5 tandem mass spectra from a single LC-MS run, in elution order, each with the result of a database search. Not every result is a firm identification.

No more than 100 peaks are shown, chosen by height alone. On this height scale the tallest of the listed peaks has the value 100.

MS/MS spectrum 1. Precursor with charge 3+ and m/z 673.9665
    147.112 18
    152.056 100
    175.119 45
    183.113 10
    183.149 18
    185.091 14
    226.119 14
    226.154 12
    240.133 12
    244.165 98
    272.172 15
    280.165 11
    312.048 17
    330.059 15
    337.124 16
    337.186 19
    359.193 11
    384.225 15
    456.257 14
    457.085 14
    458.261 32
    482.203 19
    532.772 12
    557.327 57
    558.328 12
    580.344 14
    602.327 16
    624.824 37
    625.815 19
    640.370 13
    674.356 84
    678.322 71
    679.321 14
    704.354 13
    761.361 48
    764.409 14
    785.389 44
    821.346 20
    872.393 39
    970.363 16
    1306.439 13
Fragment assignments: 147.112 y1 | 226.154 y2-H2O | 244.165 y2 | 359.193 b3 | 384.225 y4-H3PO4 | 458.261 b4 | 482.203 y4 | 557.327 b5 | 558.328 b5+i | 580.344 y6-H3PO4 | 678.322 y6 | 679.321 y6+i | 704.354 b6 | 761.361 y7-H3PO4 | 970.363 y8-NH3
Proposed sequence: KTEVVM(ox)NSQQT(ph)PVGT(ph)PK (prob. 98%)

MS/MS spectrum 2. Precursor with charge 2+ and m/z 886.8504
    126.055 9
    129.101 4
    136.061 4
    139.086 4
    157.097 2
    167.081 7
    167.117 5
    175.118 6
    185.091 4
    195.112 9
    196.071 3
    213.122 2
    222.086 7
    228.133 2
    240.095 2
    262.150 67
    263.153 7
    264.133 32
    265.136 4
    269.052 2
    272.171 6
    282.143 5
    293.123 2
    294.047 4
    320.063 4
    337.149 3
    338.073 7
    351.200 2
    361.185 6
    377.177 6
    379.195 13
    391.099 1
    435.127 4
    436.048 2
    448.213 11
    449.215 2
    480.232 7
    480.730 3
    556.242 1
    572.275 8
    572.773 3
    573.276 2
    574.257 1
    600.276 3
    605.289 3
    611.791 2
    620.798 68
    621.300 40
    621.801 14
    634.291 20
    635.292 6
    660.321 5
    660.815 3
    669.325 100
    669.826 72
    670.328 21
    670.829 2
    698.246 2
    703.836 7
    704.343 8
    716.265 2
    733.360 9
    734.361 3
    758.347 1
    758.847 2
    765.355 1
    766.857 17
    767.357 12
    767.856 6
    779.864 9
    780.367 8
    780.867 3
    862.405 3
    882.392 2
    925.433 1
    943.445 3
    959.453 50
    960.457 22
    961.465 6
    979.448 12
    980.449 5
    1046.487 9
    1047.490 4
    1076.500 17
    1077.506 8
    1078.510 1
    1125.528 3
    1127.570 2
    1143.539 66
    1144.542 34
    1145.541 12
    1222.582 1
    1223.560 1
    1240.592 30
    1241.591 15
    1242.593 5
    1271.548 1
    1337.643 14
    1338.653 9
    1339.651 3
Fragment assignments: 157.097 internal-PS-CO | 167.081 internal-PS-H2O | 167.117 internal-PP-CO | 175.118 y1 | 185.091 internal-PS | 195.112 internal-PP | 262.150 y2 | 263.153 y2+i | 264.133 internal-PPS-H2O | 265.136 internal-PPS-H2O+i | 269.052 b2 | 282.143 internal-PPS | 338.073 b3-H3PO4 | 377.177 y3 | 379.195 internal-PPPS | 435.127 b4-H3PO4 | 436.048 b3 | 448.213 y4 | 449.215 y4+i | 480.232 y8²⁺ | 480.730 y8²⁺+i | 572.275 y10²⁺ | 572.773 y10²⁺+i | 573.276 y10²⁺+2i | 605.289 internal-PPPSPE | 611.791 y11-H2O²⁺ | 620.798 y11²⁺ | 621.300 y11²⁺+i | 621.801 y11²⁺+2i | 634.291 y5 | 635.292 y5+i | 660.321 y12-H2O²⁺ | 669.325 y12²⁺ | 669.826 y12²⁺+i | 670.328 y12²⁺+2i | 670.829 y12²⁺+3i | 703.836 y13-H3PO4²⁺ | 704.343 y13-H3PO4²⁺+i | 716.265 b7-H3PO4 | 733.360 y6 | 734.361 y6+i | 862.405 y7 | 959.453 y8 | 960.457 y8+i | 961.465 y8+2i | 1046.487 y9 | 1047.490 y9+i | 1125.528 y10-H2O | 1143.539 y10 | 1144.542 y10+i | 1145.541 y10+2i | 1222.582 y11-H2O | 1223.560 y11-NH3 | 1240.592 y11 | 1241.591 y11+i | 1242.593 y11+2i | 1337.643 y12 | 1338.653 y12+i | 1339.651 y12+2i
Proposed sequence: S(ph)TS(ph)PPPSPEVWADSR (prob. 65%) or ST(ph)S(ph)PPPSPEVWADSR (prob. 35%)
Same sequence; the site is what is uncertain.

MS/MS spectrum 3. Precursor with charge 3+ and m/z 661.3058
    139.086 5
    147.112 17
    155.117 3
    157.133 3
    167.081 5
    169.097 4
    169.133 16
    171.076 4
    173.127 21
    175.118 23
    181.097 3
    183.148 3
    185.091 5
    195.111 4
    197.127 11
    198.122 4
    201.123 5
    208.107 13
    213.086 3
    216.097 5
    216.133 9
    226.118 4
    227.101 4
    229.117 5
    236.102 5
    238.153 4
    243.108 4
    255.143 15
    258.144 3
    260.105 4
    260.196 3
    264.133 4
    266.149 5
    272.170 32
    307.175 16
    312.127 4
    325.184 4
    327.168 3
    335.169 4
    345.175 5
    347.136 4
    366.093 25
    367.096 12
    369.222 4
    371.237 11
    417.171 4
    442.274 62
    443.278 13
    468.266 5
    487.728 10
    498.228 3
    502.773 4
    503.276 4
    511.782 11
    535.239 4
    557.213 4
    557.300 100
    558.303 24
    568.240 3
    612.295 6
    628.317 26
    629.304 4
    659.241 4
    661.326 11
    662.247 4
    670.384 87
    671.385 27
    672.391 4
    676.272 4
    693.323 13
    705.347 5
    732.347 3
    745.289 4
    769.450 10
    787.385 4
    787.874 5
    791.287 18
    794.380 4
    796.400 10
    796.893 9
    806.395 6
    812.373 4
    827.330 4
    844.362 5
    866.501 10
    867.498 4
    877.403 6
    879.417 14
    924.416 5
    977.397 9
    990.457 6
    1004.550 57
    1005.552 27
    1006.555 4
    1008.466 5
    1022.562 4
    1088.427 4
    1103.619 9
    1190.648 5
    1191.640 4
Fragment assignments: 169.133 internal-PV-CO | 175.118 y1 | 197.127 internal-PV | 201.123 internal-LD-CO | 216.097 internal-QS | 229.117 internal-LD | 243.108 internal-NQ | 255.143 y2-NH3 | 260.105 b3 | 272.170 y2 | 347.136 b4 | 371.237 y3 | 417.171 internal-SSNQ | 442.274 y4 | 443.278 y4+i | 468.266 y9-H3PO4²⁺ | 511.782 y10-H3PO4²⁺ | 557.300 y5 | 558.303 y5+i | 659.241 b7-NH3 | 670.384 y6 | 671.385 y6+i | 672.391 y6+2i | 676.272 b7 | 745.289 b8-H2O | 769.450 y7 | 844.362 b9-H2O | 866.501 y8 | 867.498 y8+i | 1022.562 y10-H3PO4
Proposed sequence: AGMSSNQSVSS(ph)PVLDAVPR (prob. 90%) or AGMSSNQSVS(ph)SPVLDAVPR (prob. 5%)
Same sequence; the site is what is uncertain.

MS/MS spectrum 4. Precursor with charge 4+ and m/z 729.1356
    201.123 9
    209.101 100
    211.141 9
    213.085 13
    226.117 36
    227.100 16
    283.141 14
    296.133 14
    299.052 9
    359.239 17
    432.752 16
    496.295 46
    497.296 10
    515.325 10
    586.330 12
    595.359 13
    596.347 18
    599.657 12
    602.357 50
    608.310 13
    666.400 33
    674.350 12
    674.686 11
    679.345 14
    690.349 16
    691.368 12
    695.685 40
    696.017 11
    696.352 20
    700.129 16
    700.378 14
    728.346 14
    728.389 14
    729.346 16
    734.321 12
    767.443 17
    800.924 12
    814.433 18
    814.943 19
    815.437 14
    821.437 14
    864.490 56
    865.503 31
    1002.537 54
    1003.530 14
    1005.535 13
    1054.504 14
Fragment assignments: 209.101 b2 | 211.141 internal-PI | 296.133 b3 | 359.239 y3 | 432.752 y8²⁺ | 496.295 y4 | 497.296 y4+i | 595.359 y5 | 608.310 b6 | 666.400 y6 | 679.345 b7 | 767.443 y7 | 814.433 b15²⁺ | 864.490 y8
Proposed sequence: AHSAQIAKPIRPGHYPASS(ph)PTAVHAIR (prob. 75%) or AHSAQIAKPIRPGHYPAS(ph)SPTAVHAIR (prob. 10%)
Same sequence; the site is what is uncertain.

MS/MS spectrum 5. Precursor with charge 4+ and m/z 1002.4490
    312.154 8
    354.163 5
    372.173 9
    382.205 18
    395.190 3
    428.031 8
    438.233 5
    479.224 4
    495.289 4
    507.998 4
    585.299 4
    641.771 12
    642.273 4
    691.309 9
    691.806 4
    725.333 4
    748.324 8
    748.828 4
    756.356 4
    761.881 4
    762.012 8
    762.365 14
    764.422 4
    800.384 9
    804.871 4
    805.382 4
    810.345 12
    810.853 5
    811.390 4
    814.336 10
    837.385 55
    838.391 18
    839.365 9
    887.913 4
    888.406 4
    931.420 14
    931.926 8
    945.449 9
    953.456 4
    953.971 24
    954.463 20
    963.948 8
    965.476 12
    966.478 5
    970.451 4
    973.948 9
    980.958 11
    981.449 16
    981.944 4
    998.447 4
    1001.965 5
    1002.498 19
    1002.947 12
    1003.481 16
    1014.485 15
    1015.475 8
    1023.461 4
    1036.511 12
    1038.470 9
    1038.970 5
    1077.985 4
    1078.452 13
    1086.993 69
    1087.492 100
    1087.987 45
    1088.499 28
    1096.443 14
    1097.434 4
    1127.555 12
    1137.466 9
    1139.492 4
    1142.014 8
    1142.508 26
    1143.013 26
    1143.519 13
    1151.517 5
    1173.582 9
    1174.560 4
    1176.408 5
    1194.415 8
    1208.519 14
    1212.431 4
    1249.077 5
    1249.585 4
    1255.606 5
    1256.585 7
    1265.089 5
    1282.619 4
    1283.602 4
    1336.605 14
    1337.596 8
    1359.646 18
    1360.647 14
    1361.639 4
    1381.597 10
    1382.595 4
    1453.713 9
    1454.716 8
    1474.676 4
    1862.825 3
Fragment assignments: 312.154 internal-PDV | 382.205 internal-PAVN | 479.224 y5 | 495.289 internal-PAVNI | 641.771 b13-H3PO4²⁺ | 642.273 b13-H3PO4²⁺+i | 691.309 b14-H3PO4²⁺ | 691.806 b14-H3PO4²⁺+i | 748.324 b15-H3PO4²⁺ | 748.828 b15-H3PO4²⁺+i | 804.871 b16-H3PO4²⁺ | 837.385 y9 | 838.391 y9+i | 887.913 y17²⁺ | 931.420 y18²⁺ | 931.926 y18²⁺+i | 965.476 y10 | 966.478 y10+i | 980.958 y19²⁺ | 1036.511 y11 | 1038.470 y20²⁺ | 1038.970 y20²⁺+i | 1077.985 y21-H2O²⁺ | 1086.993 y21²⁺ | 1087.492 y21²⁺+i | 1087.987 y21²⁺+2i | 1142.014 y22-H2O²⁺ | 1142.508 y22-NH3²⁺ | 1143.013 y22-NH3²⁺+i | 1143.519 y22-NH3²⁺+2i | 1173.582 y12 | 1194.415 b11-H2O | 1212.431 b11 | 1255.606 y24-H2O²⁺ | 1359.646 y13 | 1360.647 y13+i | 1361.639 y13+2i | 1381.597 b14-H3PO4 | 1382.595 b14-H3PO4+i | 1474.676 y14 | 1862.825 y36-H3PO4²⁺
Proposed sequence: SPS(ph)PTVHAS(ph)STPAVNIQPDVSGGWDWHAKPGGFGMGSK (prob. 25%) or S(ph)PS(ph)PTVHASSTPAVNIQPDVSGGWDWHAKPGGFGMGSK (prob. 20%) or SPS(ph)PTVHASST(ph)PAVNIQPDVSGGWDWHAKPGGFGMGSK (prob. 10%) or S(ph)PSPTVHAS(ph)STPAVNIQPDVSGGWDWHAKPGGFGMGSK (prob. 10%) or anything else (prob. 35%)
Same sequence; the site is what is uncertain.

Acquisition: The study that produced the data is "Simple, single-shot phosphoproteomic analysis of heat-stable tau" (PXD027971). The study's record names Macaca mulatta and Rattus norvegicus. Recorded for this sample: material: dorsolateral prefrontal cortex; time: 25.3 years of age; age group: aged; extract: heat-stable fraction, TiO2 phosphopeptide enrichment. Digestion was done with trypsin. Data acquired on Q Exactive.